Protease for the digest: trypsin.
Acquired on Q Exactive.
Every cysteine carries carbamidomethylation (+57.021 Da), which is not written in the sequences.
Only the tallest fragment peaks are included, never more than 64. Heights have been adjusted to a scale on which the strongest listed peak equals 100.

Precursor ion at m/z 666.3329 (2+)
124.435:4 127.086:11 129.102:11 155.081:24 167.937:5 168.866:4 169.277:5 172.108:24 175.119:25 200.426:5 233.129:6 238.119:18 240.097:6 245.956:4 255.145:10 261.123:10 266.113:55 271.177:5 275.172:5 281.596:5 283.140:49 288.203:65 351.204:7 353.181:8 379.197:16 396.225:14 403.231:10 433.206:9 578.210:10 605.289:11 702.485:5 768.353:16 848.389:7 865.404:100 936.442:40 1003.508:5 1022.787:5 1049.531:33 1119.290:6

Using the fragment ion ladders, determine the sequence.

The precursor at m/z 666.3329, charge 2+, has a neutral mass of 1330.651 Da.

Beginning at water plus a proton (19.018), read the y ions from the C-terminus:
y1 175.119: +156.101 = R
y2 288.203: +113.084 = L/I
y3 403.231: +115.028 = D
y5 605.289: +202.058 = a gap (could be A + M, or D + S, in either order)
y6 768.353: +163.064 = Y
y7 865.404: +97.051 = P
y8 936.442: +71.038 = A
y9 1049.531: +113.089 = L/I
MH+ minus the last y ion: 282.13 = unidentified residues

b series (read from the N-terminus; start 1.007, a proton):
b? 155.081: +154.074 = a gap (could be G + P, in either order)
b? 283.140: +128.059 = Q
b? 396.225: +113.085 = L/I

That gives [154.074 Da]QLAPY[202.058 Da]DLR; these steps do not settle the rest. Leu and Ile weigh the same, so both are written L.

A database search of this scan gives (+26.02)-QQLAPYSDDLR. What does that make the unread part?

154.074 = (+26.02)-Q (calculated 154.074)
202.058 = SD (calculated 202.059)
The peptide's calculated mass is 1330.652 Da.

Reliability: probable
Interpreted peaks:
175.119,y1
288.203,y2
403.231,y3
605.289,y5
768.353,y6
865.404,y7
433.206,y7++
936.442,y8
1049.531,y9
155.081,b1
283.140,b2
396.225,b3
271.177,y2-NH3
266.113,b2-NH3
379.197,b3-NH3
127.086,a1
255.145,a2
233.129,internal PY-CO
261.123,internal PY
578.210,internal PYSDD